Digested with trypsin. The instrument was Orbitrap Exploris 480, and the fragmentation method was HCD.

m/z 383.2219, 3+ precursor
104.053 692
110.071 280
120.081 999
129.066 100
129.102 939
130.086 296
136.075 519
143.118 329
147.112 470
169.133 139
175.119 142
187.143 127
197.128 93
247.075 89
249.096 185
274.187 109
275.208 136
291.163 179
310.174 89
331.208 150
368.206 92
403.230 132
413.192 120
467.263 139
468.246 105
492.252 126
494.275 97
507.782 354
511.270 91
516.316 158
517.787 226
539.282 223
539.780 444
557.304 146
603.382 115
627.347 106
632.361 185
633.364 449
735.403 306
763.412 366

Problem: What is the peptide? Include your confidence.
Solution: {"ITGIC(cam)TLNKK": "99%"}

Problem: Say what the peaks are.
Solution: [(129.10, "y1-18"), (130.09, "y1-17"), (147.11, "y1"), (187.14, "a2"), (197.13, "b2-18"), (275.21, "y2"), (467.26, "y8^2"), (517.79, "y9^2"), (603.38, "y5"), (763.41, "y6")]
Probable co-eluting peptide: FQHPVAGTYK (3+, m/z 383.20): y2 310.17, b3 413.19, y4 468.25, y5 539.28, y7 735.40